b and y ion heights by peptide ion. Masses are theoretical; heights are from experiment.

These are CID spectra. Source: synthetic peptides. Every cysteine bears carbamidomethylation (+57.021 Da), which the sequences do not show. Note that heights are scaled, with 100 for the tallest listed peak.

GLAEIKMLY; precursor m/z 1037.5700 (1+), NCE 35
856.496  100 [b(8)]; 743.412  42 [b(7)]; 484.277  11 [b(5)]; 554.301  9 [y(4)]; 612.372  6 [b(6)]; 667.385  6 [y(5)];
371.193  3 [b(4)]; 796.427  3 [y(6)]; 867.464  3 [y(7)]

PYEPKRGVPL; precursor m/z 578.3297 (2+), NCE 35
766.493  100 [y(7)]; 927.505  83 [b(8)]; 229.155  54 [y(2)]; 529.803  43 [y(9)²⁺]; 390.166  33 [b(3)]; 261.123  32 [b(2)];
895.536  30 [y(8)]; 512.782  25 [b(9)²⁺]; 464.256  24 [b(8)²⁺]; 414.722  10 [b(7)²⁺]; 448.272  9 [y(8)²⁺]; 541.346  8 [y(5)];
383.750  7 [y(7)²⁺]; 1058.599  6 [y(9)]; 771.415  5 [b(6)]; 487.219  3 [b(4)]; 669.441  3 [y(6)]; 828.436  2 [b(7)];
385.245  1 [y(4)]; 386.211  1 [b(6)²⁺]

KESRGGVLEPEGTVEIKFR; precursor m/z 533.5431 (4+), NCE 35
588.325  100 [y(10)²⁺]; 525.291  94 [y(14)³⁺]; 392.552  69 [y(10)³⁺]; 668.357  50 [y(18)³⁺]; 625.343  49 [y(17)³⁺]; 692.409  48 [y(5)];
478.762  44 [b(9)²⁺]; 475.277  42 [y(8)²⁺]; 670.844  36 [b(13)²⁺]; 450.282  31 [y(3)]; 563.366  31 [y(4)]; 784.899  26 [b(15)²⁺];
652.846  24 [y(11)²⁺]; 282.187  23 [y(4)²⁺]; 322.187  23 [y(2)]; 396.242  13 [y(6)²⁺]; 414.240  13 [b(8)²⁺]; 591.809  12 [b(11)²⁺];
720.378  12 [b(14)²⁺]; 791.477  12 [y(6)]; 446.766  11 [y(7)²⁺]; 620.320  10 [b(12)²⁺]; 949.547  10 [y(8)]; 956.516  10 [b(9)];
501.278  8 [b(4)]; 527.288  8 [b(10)²⁺]; 539.798  8 [y(9)²⁺]; 841.441  8 [b(16)²⁺]; 346.708  7 [y(5)²⁺]; 435.566  7 [y(11)³⁺];
714.389  7 [b(7)]; 357.698  6 [b(7)²⁺]; 175.119  5 [y(1)]; 506.284  5 [y(13)³⁺]; 709.388  5 [y(12)²⁺]; 827.473  5 [b(8)];
473.261  4 [y(12)³⁺]; 523.602  4 [b(15)³⁺]; 561.297  4 [b(16)³⁺]; 596.332  4 [y(16)³⁺]; 603.995  4 [b(17)³⁺]; 615.321  4 [b(6)];
258.145  2 [b(2)]; 394.875  2 [b(11)³⁺]; 544.298  2 [y(15)³⁺]; 558.299  2 [b(5)]; 892.525  2 [y(7)]; 1175.642  2 [y(10)];
351.861  1 [b(10)³⁺]; 758.922  1 [y(13)²⁺]; 815.944  1 [y(15)²⁺]

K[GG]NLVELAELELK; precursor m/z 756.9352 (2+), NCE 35
1043.598  100 [y(9)]; 944.530  97 [y(8)]; 1156.682  70 [y(10)]; 702.403  67 [y(6)]; 569.341  62 [b(4)]; 815.487  53 [y(7)];
698.383  41 [b(5)]; 631.366  38 [y(5)]; 1253.674  38 [b(10)]; 470.272  36 [b(3)]; 1011.547  34 [b(8)]; 502.324  32 [y(4)];
1124.631  32 [b(9)]; 811.467  30 [b(6)]; 1366.758  28 [b(11)]; 389.239  25 [y(3)]; 882.504  24 [b(7)]; 627.340  23 [b(10)²⁺];
357.188  22 [b(2)]; 683.882  18 [b(11)²⁺]; 260.197  16 [y(2)]; 562.819  16 [b(9)²⁺]; 635.866  12 [y(11)²⁺]; 1270.725  9 [y(11)];
578.845  8 [y(10)²⁺]; 406.237  6 [b(6)²⁺]; 472.769  6 [y(8)²⁺]; 441.756  4 [b(7)²⁺]; 506.277  3 [b(8)²⁺]; 351.705  2 [y(6)²⁺];
408.247  2 [y(7)²⁺]; 522.303  2 [y(9)²⁺]

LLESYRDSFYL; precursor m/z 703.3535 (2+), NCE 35
637.806  100 [b(10)²⁺]; 1111.542  81 [b(9)]; 644.293  28 [y(5)]; 1179.532  27 [y(9)]; 295.165  24 [y(2)]; 1050.489  17 [y(8)];
964.473  15 [b(8)]; 590.269  13 [y(9)²⁺]; 646.812  13 [y(10)²⁺]; 556.275  11 [b(9)²⁺]; 800.394  11 [y(6)]; 1274.605  11 [b(10)];
762.414  9 [b(6)]; 963.457  9 [y(7)]; 606.313  6 [b(5)]; 227.175  5 [b(2)]; 877.441  5 [b(7)]; 356.218  4 [b(3)];
442.234  3 [y(3)]; 443.250  3 [b(4)]; 529.266  2 [y(4)]; 439.224  1 [b(7)²⁺]; 525.748  1 [y(8)²⁺]; 1292.616  1 [y(10)]

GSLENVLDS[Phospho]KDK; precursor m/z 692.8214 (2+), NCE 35
664.311  100 [y(11)²⁺]; 564.253  63 [y(9)²⁺]; 600.299  48 [b(6)]; 557.233  46 [y(4)]; 785.344  43 [y(6)]; 672.260  36 [y(5)];
620.795  32 [y(10)²⁺]; 262.140  28 [y(2)]; 884.412  28 [y(7)]; 998.455  28 [y(8)]; 1238.530  23 [b(11)]; 442.710  21 [y(7)²⁺];
828.410  20 [b(8)]; 713.383  17 [b(7)]; 387.187  14 [b(4)]; 390.235  14 [y(3)]; 562.255  14 [b(10)²⁺]; 499.731  11 [y(8)²⁺];
501.230  10 [b(5)]; 1127.498  9 [y(9)]; 258.145  8 [b(3)]; 619.769  8 [b(11)²⁺]; 1123.503  7 [b(10)]; 995.408  4 [b(9)];
393.176  3 [y(6)²⁺]; 1240.582  2 [y(10)]

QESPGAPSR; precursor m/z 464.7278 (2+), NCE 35
359.204  100 [y(3)]; 292.661  33 [y(6)²⁺]; 584.315  16 [y(6)]; 671.347  16 [y(7)]; 258.108  11 [b(2)]; 336.177  7 [y(7)²⁺];
345.140  6 [b(3)]; 487.262  3 [y(5)]; 570.252  3 [b(6)]; 430.241  2 [y(4)]

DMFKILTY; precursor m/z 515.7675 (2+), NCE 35
784.460  100 [y(6)]; 849.454  43 [b(7)]; 748.406  40 [b(6)]; 283.129  35 [y(2)]; 247.075  29 [b(2)]; 637.392  23 [y(5)];
182.081  22 [y(1)]; 394.143  13 [b(3)]; 635.322  6 [b(5)]; 396.213  5 [y(3)]; 425.231  5 [b(7)²⁺]; 392.734  3 [y(6)²⁺];
458.254  2 [y(7)²⁺]; 522.238  1 [b(4)]

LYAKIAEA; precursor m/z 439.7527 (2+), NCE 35
602.351  100 [y(6)]; 277.155  39 [b(2)]; 395.229  17 [b(7)²⁺]; 789.451  11 [b(7)]; 348.192  8 [b(3)]; 660.408  8 [b(6)];
765.414  8 [y(7)]; 531.314  6 [y(5)]; 219.098  2 [y(2)]; 383.211  2 [y(7)²⁺]; 403.219  2 [y(4)]; 476.287  1 [b(4)];
589.371  1 [b(5)]

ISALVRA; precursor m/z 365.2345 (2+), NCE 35
529.346  100 [y(5)]; 201.123  45 [b(2)]; 616.378  36 [y(6)]; 345.224  27 [y(3)]; 320.711  23 [b(6)²⁺]; 458.309  19 [y(4)];
385.245  10 [b(4)]; 272.160  6 [b(3)]; 246.156  3 [y(2)]; 265.176  3 [y(5)²⁺]; 484.313  2 [b(5)]

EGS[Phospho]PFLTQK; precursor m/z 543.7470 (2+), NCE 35
376.219  100 [y(3)]; 489.303  27 [y(4)]; 733.424  20 [y(6)]; 275.171  8 [y(2)]; 367.216  8 [y(6)²⁺]; 450.715  8 [y(7)²⁺];
354.070  5 [b(3)]; 636.372  4 [y(5)]; 711.275  2 [b(6)]; 900.423  2 [y(7)]; 451.122  1 [b(4)]